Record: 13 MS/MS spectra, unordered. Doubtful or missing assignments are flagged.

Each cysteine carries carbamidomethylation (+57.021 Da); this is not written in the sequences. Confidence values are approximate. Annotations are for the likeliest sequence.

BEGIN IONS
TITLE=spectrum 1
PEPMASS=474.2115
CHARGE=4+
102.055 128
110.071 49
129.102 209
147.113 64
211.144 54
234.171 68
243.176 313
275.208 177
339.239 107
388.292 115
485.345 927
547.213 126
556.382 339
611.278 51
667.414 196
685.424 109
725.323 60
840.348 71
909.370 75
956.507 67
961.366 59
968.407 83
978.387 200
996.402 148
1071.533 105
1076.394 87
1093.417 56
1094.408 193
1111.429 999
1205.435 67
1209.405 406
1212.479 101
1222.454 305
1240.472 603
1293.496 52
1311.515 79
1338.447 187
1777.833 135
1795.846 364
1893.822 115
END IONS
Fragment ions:
147.113 → y1 +K
275.208 → y2 +K
388.292 → y3 +L
485.345 → y4 +P
243.176 → y4^2
556.382 → y5 +A
685.424 → y6 +E
611.278 → b5
725.323 → b6 +N
840.348 → b7 +D
1209.405 → b10 +SS[Phospho]D
1338.447 → b11 +E
129.102 → y1-H2O
667.414 → y6-H2O
956.507 → y9-H3PO4
1071.533 → y10-H3PO4
909.370 → b8-H2O
996.402 → b9-H3PO4
1111.429 → b10-H3PO4
1240.472 → b11-H3PO4
1311.515 → b12-H3PO4
1893.822 → prec
211.144 → int. PL
339.239 → int. PLK
102.055 → immonium E
110.071 → immonium H
Possible identities:
#1 HKSEENDSS[Phospho]DEAPLKK, 0.50
#2 HKSEENDS[Phospho]SDEAPLKK, 0.45
The doubt is over which residue is modified.
Observed mass: 1892.817 Da

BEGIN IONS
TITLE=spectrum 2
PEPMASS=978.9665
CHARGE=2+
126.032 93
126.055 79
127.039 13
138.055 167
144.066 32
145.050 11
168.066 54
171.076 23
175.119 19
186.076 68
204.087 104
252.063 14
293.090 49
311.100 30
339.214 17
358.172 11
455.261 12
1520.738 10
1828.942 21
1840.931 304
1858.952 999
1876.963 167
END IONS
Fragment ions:
175.119 → y1 +R
1520.738 → y14
455.261 → y4-NH3
339.214 → b3-H3PO4
Possible identities:
#1 RLS[Phospho]AQTQYQNAGSPSLR, 0.45
#2 RLSAQTQYQNAGS[Phospho]PSLR, 0.10
The doubt is over which residue is modified.
Observed mass: 1955.918 Da

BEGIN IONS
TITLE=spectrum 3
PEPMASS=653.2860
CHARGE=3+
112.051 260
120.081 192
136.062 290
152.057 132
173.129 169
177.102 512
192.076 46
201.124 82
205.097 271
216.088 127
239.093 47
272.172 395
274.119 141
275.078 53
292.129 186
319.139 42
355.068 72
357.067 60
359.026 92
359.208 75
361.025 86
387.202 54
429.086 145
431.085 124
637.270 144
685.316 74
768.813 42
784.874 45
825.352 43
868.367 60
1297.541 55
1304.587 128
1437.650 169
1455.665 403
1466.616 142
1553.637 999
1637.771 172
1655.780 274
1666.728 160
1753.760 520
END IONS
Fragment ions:
272.172 → y2 +PR
637.270 → y5 +PTS[Phospho]
319.139 → y5^2
1466.616 → y12
1553.637 → y13 +S
1666.728 → y14 +L
1753.760 → y15 +S
205.097 → b2 +GF
292.129 → b3 +S
1455.665 → y13-H3PO4
768.813 → y13-NH3^2
784.874 → y14-H3PO4^2
825.352 → y14-NH3^2
1655.780 → y15-H3PO4
868.367 → y15-H2O^2
274.119 → b3-H2O
387.202 → b4-H2O
177.102 → a2
173.129 → int. SL-CO
201.124 → int. SL
120.081 → immonium F
Possible identities:
#1 GFSLSSQGHYQEPTS[Phospho]PR, 0.65
#2 GFSLSSQGHYQEPT[Phospho]SPR, 0.25
The doubt is over which residue is modified.
Observed mass: 1956.836 Da

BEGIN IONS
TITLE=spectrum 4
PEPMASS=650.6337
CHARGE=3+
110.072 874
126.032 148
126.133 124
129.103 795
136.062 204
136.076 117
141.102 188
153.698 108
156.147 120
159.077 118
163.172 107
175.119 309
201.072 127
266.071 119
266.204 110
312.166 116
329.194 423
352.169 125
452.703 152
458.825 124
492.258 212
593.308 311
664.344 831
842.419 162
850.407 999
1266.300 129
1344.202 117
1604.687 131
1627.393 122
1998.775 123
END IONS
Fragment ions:
175.119 → y1 +R
329.194 → y3 +PG
492.258 → y4 +Y
593.308 → y5 +T
664.344 → y6 +A
850.407 → y8 +GE
312.166 → y3-NH3
842.419 → y16-H3PO4^2
1604.687 → b15-NH3
141.102 → a2
110.072 → immonium H
136.076 → immonium Y
Possible identities:
#1 APHVRDS[Phospho]GSIGEATYPGR, 0.45
#2 APHVRDSGS[Phospho]IGEATYPGR, 0.45
The doubt is over which residue is modified.
Observed mass: 1948.879 Da

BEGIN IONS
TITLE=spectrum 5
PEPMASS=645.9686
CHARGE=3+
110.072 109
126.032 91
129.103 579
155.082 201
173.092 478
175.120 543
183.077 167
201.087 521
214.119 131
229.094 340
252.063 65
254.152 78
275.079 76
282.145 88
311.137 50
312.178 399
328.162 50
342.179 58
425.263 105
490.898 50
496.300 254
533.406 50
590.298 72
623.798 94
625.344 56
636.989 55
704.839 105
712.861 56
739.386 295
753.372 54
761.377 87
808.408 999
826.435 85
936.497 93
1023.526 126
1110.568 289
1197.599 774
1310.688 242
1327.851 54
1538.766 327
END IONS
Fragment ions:
175.120 → y1 +R
312.178 → y2 +H
425.263 → y3 +I
496.300 → y4 +A
625.344 → y5 +E
739.386 → y6 +N
704.839 → y12^2
201.087 → b2 +EA
808.408 → y7-H3PO4
936.497 → y8-H3PO4
1023.526 → y9-H3PO4
1110.568 → y10-H3PO4
1197.599 → y11-H3PO4
1310.688 → y12-H3PO4
712.861 → y13-H3PO4^2
1538.766 → y14-H3PO4
183.077 → b2-H2O
282.145 → b3-H2O
173.092 → a2
214.119 → int. VN
229.094 → int. NN
328.162 → int. VNN
342.179 → int. NNL
110.072 → immonium H
Possible identities:
#1 EAVNNLSSSKS[Phospho]NEAIHR, 0.95
Mods: phosphorylation on S11
Cleavages seen: 8 of 16
Observed mass: 1934.884 Da
Stretches of unproven order: E1-A2, V3-N5, L6-S11

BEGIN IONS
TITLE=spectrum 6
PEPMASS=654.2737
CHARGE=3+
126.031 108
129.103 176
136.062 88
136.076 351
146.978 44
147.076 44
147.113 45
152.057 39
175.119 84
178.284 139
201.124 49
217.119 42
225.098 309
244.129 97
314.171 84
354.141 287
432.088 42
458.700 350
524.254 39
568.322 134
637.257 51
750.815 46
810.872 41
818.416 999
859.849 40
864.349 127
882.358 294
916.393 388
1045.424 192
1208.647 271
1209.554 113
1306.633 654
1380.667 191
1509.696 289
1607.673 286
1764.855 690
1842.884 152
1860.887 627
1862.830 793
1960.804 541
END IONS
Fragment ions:
175.119 → y1 +R
916.393 → y7
458.700 → y7^2
1607.673 → y14
225.098 → b2 +SH
354.141 → b3 +E
637.257 → b6 +PAD
882.358 → b9 +TSG
1045.424 → b10 +Y
818.416 → y7-H3PO4
1509.696 → y14-H3PO4
859.849 → y15-H2O^2
864.349 → b9-H2O
1960.804 → prec
136.076 → immonium Y
Possible identities:
#1 SHEPADTSGYPDS[Phospho]FSKR, 0.50
#2 SHEPADTSGYPDSFS[Phospho]KR, 0.40
The doubt is over which residue is modified.
Observed mass: 1959.799 Da

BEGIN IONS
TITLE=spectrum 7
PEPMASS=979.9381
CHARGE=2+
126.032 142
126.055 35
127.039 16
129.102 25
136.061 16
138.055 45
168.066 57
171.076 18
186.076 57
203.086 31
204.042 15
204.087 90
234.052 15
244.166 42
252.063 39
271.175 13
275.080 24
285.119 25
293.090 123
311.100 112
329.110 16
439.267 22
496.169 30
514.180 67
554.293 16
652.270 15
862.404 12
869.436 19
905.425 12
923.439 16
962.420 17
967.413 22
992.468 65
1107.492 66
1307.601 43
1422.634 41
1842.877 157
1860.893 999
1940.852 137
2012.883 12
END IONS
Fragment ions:
244.166 → y2 +PK
905.425 → y9
992.468 → y10 +S
1107.492 → y11 +D
1307.601 → y13 +SI
1422.634 → y14 +D
271.175 → b3 +KAA
652.270 → b6 +S[Phospho]VD
967.413 → b9 +SID
129.102 → y1-H2O
439.267 → b5-H3PO4
554.293 → b6-H3PO4
869.436 → b9-H3PO4
Possible identities:
#1 KAAS[Phospho]VDSIDSTGSSNNTPK, 0.90
Mods: phosphorylation on S4
Cleavages seen: 7 of 18
Observed mass: 1957.862 Da
Stretches of unproven order: K1-A3, S4-V5, S7-I8, T11-T17, P18-K19

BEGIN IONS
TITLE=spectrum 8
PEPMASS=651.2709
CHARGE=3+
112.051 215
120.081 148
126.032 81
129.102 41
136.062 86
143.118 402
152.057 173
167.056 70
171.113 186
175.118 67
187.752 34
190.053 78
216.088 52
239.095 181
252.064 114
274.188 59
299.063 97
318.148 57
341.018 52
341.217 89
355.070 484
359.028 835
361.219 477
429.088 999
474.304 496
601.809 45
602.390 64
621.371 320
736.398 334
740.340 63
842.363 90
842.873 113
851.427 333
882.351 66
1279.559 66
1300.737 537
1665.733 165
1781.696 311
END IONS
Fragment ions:
175.118 → y1 +R
274.188 → y2 +V
361.219 → y3 +S
474.304 → y4 +L
621.371 → y5 +F
736.398 → y6 +D
851.427 → y7 +D
1781.696 → y14
171.113 → b2 +AV
318.148 → b3 +M[Oxidation]
842.363 → y14-H3PO4^2
882.351 → y14-H2O^2
143.118 → a2
120.081 → immonium F
842.873 → y14-H3PO4^2 iso1
Possible identities:
#1 AVM[Oxidation]EKS[Phospho]DDEDDFLSVR, 0.99
Mods: oxidation on M3 and phosphorylation on S6
Cleavages seen: 9 of 15
Observed mass: 1950.791 Da
Stretches of unproven order: A1-V2, E4-E9

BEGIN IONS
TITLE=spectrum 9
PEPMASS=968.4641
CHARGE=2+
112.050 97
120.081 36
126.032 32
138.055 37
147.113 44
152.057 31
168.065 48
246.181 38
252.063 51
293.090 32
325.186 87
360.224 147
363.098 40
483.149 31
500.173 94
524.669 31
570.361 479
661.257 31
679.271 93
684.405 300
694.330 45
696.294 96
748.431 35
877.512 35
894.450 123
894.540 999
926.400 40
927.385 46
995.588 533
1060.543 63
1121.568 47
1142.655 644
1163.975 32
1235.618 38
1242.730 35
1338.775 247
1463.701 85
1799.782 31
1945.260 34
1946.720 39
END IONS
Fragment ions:
147.113 → y1 +K
246.181 → y2 +V
360.224 → y3 +N
570.361 → y5 +PI
684.405 → y6 +N
894.540 → y8 +PI
995.588 → y9 +T
1142.655 → y10 +F
1338.775 → y12 +PV
877.512 → y8-NH3
500.173 → b5-H3PO4
696.294 → b7-H3PO4
325.186 → int. PIN
120.081 → immonium F
Possible identities:
#1 SNNDS[Phospho]PVFTPINPINVK, 0.90
#2 S[Phospho]NNDSPVFTPINPINVK, 0.10
The doubt is over which residue is modified.
Mods: phosphorylation on S5
Cleavages seen: 9 of 16
Observed mass: 1934.914 Da
Stretches of unproven order: S1-S5, P6-V7, P10-I11, P13-I14

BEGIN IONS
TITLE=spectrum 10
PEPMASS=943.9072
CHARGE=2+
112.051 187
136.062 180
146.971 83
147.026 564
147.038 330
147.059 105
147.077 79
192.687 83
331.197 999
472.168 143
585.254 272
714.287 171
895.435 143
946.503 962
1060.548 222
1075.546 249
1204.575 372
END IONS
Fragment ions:
331.197 → y3 +PSK
946.503 → y9
1075.546 → y10 +E
1204.575 → y11 +E
472.168 → b5-H3PO4
585.254 → b6-H3PO4
714.287 → b7-H3PO4
Possible identities:
#1 S[Phospho]DGTELEEPGFNSIPSK, 0.55
#2 SDGT[Phospho]ELEEPGFNSIPSK, 0.35
The doubt is over which residue is modified.
Observed mass: 1885.800 Da

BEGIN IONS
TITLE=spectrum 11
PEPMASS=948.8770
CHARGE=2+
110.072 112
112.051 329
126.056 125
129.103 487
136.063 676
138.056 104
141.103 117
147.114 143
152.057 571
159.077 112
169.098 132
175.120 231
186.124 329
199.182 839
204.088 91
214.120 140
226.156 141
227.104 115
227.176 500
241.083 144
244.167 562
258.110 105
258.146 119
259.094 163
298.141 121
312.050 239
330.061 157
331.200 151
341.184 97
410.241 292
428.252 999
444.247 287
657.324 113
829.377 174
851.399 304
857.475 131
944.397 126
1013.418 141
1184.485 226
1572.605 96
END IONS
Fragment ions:
147.114 → y1 +K
244.167 → y2 +P
331.200 → y3 +S
428.252 → y4 +P
657.324 → y6 +ND
829.377 → y8 +GD
944.397 → y9 +D
227.176 → b2 +II
129.103 → y1-H2O
226.156 → y2-H2O
410.241 → y4-H2O
1013.418 → y10-H3PO4
1184.485 → y12-H3PO4
1572.605 → y16-H3PO4
199.182 → a2
159.077 → int. AS
Possible identities:
#1 IIASDDGNS[Phospho]DGDNDPSPK, 0.95
Mods: phosphorylation on S9
Cleavages seen: 8 of 17
Observed mass: 1895.739 Da
Stretches of unproven order: A3-S9, G11-D12, N13-D14

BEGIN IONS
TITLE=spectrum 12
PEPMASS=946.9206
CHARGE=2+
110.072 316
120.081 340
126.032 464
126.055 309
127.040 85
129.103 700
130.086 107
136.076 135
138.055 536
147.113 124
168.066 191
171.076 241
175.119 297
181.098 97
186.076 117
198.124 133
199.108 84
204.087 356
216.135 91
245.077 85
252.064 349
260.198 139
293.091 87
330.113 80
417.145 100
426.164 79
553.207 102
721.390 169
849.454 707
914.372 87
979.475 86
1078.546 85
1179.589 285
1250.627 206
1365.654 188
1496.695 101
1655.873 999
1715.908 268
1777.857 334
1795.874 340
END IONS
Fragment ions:
147.113 → y1 +K
260.198 → y2 +I
721.390 → y6
979.475 → y8 +EE
1078.546 → y9 +V
1179.589 → y10 +T
1250.627 → y11 +A
1365.654 → y12 +D
1496.695 → y13 +M
216.135 → b2 +KS
914.372 → b8
129.103 → y1-H2O
130.086 → y1-NH3
198.124 → b2-H2O
199.108 → b2-NH3
120.081 → immonium F
Possible identities:
#1 KST[Phospho]MDATVEEGQEFIK, 0.60
#2 KS[Phospho]TMDATVEEGQEFIK, 0.40
The doubt is over which residue is modified.
Observed mass: 1891.827 Da

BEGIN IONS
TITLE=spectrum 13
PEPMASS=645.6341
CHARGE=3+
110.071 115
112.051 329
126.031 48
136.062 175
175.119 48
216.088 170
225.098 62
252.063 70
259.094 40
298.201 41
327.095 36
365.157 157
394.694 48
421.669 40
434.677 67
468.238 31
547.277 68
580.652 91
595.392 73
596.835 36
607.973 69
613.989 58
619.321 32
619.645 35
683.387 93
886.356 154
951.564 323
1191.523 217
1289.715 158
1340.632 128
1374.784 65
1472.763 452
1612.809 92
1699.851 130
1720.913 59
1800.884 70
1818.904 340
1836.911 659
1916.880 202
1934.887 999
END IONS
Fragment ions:
175.119 → y1 +R
595.392 → y5
298.201 → y5^2
951.564 → y9
1472.763 → y13
225.098 → b2 +HS
1374.784 → y13-H3PO4
1612.809 → y15-H3PO4
1699.851 → y16-H3PO4
365.157 → b4-H3PO4
886.356 → b8-H3PO4
1934.887 → prec
110.071 → immonium H
Possible identities:
#1 HSAS[Phospho]PRTS[Phospho]PTASPPLLR, 0.80
#2 HSAS[Phospho]PRT[Phospho]SPTASPPLLR, 0.05
The doubt is over which residue is modified.
Observed mass: 1933.880 Da

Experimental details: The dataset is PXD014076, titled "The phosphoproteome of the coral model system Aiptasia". The sample material stems from Exaiptasia diaphana. Urea lysis, FASP trypsin/Lys-C digestion, high pH reversed-phase fractionation, TiO2 phosphopeptide enrichment, nanoLC on C18 with Q Exactive HF (DDA) or Orbitrap Fusion Lumos (DIA). Proteins were digested with trypsin. The peak lists were processed by MaxQuant, which moves fragments of known charge to their 1+ m/z.